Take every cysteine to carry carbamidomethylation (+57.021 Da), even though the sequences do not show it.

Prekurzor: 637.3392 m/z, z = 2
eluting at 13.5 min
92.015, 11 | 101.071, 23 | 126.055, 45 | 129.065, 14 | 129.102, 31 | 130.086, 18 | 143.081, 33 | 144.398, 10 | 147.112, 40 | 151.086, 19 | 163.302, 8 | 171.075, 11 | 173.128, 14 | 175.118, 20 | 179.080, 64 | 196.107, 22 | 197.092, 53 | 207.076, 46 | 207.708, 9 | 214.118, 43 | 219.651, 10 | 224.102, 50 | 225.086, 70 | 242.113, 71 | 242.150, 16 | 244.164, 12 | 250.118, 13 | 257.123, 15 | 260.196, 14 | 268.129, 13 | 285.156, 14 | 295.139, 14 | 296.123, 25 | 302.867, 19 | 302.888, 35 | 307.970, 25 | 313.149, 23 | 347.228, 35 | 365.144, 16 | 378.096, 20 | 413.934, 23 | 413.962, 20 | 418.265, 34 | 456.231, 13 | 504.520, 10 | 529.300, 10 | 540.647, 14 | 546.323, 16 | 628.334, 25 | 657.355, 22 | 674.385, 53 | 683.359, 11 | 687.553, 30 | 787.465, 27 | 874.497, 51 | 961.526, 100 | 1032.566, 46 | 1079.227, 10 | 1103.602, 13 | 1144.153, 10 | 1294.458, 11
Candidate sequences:
  (ac)-QAASSLQQASLK - 40%
Annotation:
| m/z | ion |
|---|---|
| 961.53 | y9 |
| 242.11 | b2 |
| 225.09 | b2-NH3 |
| 674.39 | y6 |
| 874.50 | y8 |
| 224.10 | b2-H2O |
| 1032.57 | y10 |
| 214.12 | a2 |
| 147.11 | y1 |
| 347.23 | y3 |
| 418.27 | y4 |
| 143.08 | a1 |
| 129.10 | y1-H2O |
| 787.47 | y7 |
| 296.12 | b3-NH3 |
| 628.33 | prec-H2O++ |
| 101.07 | Imm-Q |
| 313.15 | b3 |
| 657.36 | y6-NH3 |
| 130.09 | y1-NH3 |
| 242.15 | internal LQ |
| 546.32 | y5 |
| 257.12 | internal QQ |
| 260.20 | y2 |
| 285.16 | a3 |
| 295.14 | b3-H2O |
| 1103.60 | y11 |
| 171.08 | b1 |
| 529.30 | y5-NH3 |

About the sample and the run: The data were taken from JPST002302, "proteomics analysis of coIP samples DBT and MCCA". Species of origin: Mus musculus. The sample: genotype: wild type; treatment: IgG control pull-down. Protein digestion was performed with trypsin. Peptides were fragmented with HCD and the spectra were recorded on Q Exactive.